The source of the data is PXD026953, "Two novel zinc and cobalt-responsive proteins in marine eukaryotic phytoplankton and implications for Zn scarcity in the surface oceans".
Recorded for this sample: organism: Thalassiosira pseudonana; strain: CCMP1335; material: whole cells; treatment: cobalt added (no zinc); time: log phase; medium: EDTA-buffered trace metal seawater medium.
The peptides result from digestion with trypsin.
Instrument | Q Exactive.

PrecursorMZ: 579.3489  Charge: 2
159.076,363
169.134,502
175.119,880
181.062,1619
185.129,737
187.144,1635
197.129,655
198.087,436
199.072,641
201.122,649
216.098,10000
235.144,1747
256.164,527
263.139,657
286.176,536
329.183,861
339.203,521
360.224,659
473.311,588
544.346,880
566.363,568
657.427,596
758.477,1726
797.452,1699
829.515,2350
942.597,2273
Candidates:
1) SQIATIALAAAK | almost certain, 99%
Chemical formula: C51H92N14O16 | Calculated monoisotopic mass: 1156.6816 Da | Backbone bonds with an ion: 7 of 11 | Neutral mass: 1156.683 Da | Stretches of unproven order: S1-Q2, A9-K12
Ion assignments: {"y4": 360.224, "y5": 473.311, "y6": 544.346, "y7": 657.427, "y8": 758.477, "y9": 829.515, "y10": 942.597, "b2": 216.098, "b3": 329.183, "y2-17": 201.122, "b2-18": 198.087, "b2-17": 199.072, "internal IA": 185.129, "internal ALA": 256.164, "internal IAT": 286.176}